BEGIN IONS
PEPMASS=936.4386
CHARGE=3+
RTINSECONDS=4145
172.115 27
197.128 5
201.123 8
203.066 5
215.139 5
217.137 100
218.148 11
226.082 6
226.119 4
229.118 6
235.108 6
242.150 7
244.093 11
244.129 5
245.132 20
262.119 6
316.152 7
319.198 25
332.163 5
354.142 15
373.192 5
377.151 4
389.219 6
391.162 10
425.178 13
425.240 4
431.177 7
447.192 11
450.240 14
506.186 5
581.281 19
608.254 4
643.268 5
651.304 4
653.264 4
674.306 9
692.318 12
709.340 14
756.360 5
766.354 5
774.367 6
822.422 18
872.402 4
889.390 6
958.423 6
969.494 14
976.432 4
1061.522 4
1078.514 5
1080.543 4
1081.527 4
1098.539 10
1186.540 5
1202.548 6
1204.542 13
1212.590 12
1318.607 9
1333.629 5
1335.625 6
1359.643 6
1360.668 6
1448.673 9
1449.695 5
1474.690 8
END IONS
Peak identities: 218.148 y2 +AK | 319.198 y3 +T | 450.240 y4 +M | 581.281 y5 +M | 709.340 y6 +Q | 822.422 y7 +L | 969.494 y8 +F | 1098.539 y9 +E | 1212.590 y10 +N | 1359.643 y11 +F | 1474.690 y12 +D | 245.132 b2 +MI | 332.163 b3 +S | 447.192 b4 +D | 1333.629 b13 | 1448.673 b14 +D | 201.123 y2-NH3 | 692.318 y6-NH3 | 1081.527 y9-NH3 | 958.423 b9-NH3 | 1202.548 b12-H2O | 217.137 a2 | 197.128 internal-TI-H2O | 203.066 internal-SD | 215.139 internal-TI | 226.082 internal-NE-H2O | 229.118 internal-DI | 242.150 internal-LQ | 244.093 internal-NE | 244.129 internal-DK | 262.119 internal-FN | 316.152 internal-ISD | 373.192 internal-LQM | 389.219 internal-FLQ | 391.162 internal-FNE | 431.177 internal-SDID | 506.186 internal-DFNE
Best match: MISDIDKDGSGTIDFNEFLQMMTAK 99%
Formula: C120H191N29O42S3
Matched intensity: 70%
Bonds covered: 14 of 24
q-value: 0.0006
Neutral mass: 2806.294 Da
Order not fixed by the main ion series: M1-I2, I5-I13, A24-K25

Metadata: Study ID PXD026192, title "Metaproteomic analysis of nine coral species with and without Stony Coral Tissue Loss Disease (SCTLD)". Coral skeleton with tissue was lysed in 5% SDS by brushing and tip sonication, then reduced (DTT), alkylated (CAA) and trypsin-digested on micro S-traps; label-free bottom-up LC-MS/MS on an Orbitrap Fusion Lumos. Conditions of this sample: organism: Dichocoenia stokesii; material: coral nubbin (tissue with skeleton). Digestion of the proteins employed trypsin. Spectrometer: Orbitrap Fusion Lumos.